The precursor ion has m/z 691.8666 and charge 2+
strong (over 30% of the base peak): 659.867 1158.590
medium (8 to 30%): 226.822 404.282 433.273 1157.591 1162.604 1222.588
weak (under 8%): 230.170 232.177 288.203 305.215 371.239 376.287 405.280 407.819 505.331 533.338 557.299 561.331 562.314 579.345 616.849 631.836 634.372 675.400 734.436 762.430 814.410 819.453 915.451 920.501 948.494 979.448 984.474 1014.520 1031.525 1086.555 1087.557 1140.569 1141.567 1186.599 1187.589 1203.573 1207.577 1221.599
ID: (tmtpro)-VTEQGEM(ox)IR
Probability: 90%
Molecular formula: C51[13C]7H100N14[15N]2O20S; Share of listed intensity explained: 47%; Cleavages seen: 7 of 8; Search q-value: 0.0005; Stretches of unproven order: I8-R9
Identified fragments: {"y2": 288.203, "y8": 979.448, "b1": 404.282, "b2": 505.331, "b3": 634.372, "b4": 762.430, "b5": 819.453, "b6": 948.494, "y3-CH4SO": 371.239, "y5-CH4SO": 557.299, "y7-CH4SO": 814.410, "y8-CH4SO": 915.451, "b7-CH4SO": 1031.525, "a1": 376.287, "a4": 734.436, "a6": 920.501, "parent-CH4SO^2+": 659.867, "intact tag": 305.215}

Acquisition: The protein sample was treated with trypsin for digestion. MS instrument: Orbitrap Fusion Lumos.